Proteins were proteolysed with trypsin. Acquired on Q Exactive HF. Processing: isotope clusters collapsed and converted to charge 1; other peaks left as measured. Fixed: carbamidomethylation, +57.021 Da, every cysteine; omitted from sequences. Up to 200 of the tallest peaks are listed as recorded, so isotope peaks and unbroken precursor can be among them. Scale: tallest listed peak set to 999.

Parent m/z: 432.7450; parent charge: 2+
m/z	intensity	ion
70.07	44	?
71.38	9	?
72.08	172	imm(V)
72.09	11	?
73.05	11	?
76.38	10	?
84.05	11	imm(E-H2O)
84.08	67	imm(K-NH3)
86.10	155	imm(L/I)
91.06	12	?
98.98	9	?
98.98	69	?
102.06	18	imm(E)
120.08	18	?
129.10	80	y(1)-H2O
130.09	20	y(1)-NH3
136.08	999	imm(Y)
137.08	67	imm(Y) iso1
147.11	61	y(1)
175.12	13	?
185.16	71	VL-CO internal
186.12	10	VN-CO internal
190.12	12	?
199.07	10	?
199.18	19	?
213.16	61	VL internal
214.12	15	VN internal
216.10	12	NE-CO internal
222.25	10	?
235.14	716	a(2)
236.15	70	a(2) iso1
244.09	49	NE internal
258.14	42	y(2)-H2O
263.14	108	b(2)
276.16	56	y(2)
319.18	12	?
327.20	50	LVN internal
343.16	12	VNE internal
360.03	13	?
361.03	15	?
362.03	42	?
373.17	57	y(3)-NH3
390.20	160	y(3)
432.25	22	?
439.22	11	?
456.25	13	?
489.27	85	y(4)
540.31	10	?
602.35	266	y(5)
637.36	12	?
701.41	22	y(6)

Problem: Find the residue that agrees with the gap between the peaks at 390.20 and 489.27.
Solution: gap=99.07; residue=valine (V); residue mass=99.07

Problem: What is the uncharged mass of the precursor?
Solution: 863.475 Da, which is the difference m/z − 1.00728 multiplied by 2.

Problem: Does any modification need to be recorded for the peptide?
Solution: No, none to report.

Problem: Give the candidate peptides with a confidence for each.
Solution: YVLVNEK (confidence 0.99)

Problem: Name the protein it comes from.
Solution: alcohol dehydrogenase (NADP(+)) (BJF96_g1911, A0AA44WQ16), residues 353 to 359; number of other genes with the same peptide: 3.

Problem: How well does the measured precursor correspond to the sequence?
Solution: The calculated m/z comes out at 432.7449, for an error of +0.2 ppm.

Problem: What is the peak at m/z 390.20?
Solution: m/z 390.20 = y(3); the last 3 residues (NEK), charge 1+.

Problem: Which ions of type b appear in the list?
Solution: b2.